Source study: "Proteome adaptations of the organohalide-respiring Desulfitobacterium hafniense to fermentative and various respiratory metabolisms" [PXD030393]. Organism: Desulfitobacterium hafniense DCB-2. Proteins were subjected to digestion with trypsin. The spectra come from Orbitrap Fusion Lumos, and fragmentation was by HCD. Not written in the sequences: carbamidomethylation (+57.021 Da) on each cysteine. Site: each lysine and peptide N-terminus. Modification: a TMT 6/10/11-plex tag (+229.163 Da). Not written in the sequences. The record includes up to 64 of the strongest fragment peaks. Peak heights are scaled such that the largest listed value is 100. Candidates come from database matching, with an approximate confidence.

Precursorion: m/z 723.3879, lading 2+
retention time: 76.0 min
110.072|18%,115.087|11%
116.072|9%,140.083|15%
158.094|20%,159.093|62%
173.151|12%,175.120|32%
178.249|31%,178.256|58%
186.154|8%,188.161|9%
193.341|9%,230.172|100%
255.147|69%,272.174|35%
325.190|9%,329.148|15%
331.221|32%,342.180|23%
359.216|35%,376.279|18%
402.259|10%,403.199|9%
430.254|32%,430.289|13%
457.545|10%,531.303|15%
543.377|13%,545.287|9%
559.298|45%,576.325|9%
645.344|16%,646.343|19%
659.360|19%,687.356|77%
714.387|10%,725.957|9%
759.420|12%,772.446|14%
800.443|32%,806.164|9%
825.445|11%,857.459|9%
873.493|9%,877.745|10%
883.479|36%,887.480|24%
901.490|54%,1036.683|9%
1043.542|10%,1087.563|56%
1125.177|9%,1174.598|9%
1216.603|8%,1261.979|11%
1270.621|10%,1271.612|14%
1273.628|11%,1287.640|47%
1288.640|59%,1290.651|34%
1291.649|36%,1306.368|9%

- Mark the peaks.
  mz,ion
175.120,y1 +R
272.174,y2 +P
545.287,y4 +WS
759.420,y6 +LT
887.480,y7 +Q
359.216,b1 +E
430.254,b2 +A
559.298,b3 +E
687.356,b4 +Q
800.443,b5 +L
901.490,b6 +T
1087.563,b7 +W
1174.598,b8 +S
158.094,y1-NH3
255.147,y2-NH3
342.180,y3-NH3
883.479,b6-H2O
331.221,a1
402.259,a2
531.303,a3
659.360,a4
772.446,a5
873.493,a6
714.387,parent-H2O^2
329.148,internal AEQ
159.093,imm(W)
230.172,cleaved tag

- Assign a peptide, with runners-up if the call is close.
    EAEQLTWSPR - 99%

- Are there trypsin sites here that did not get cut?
  No site was missed.

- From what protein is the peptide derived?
  Radical SAM domain protein (Dhaf_3126, B8G088), residues 339 to 348.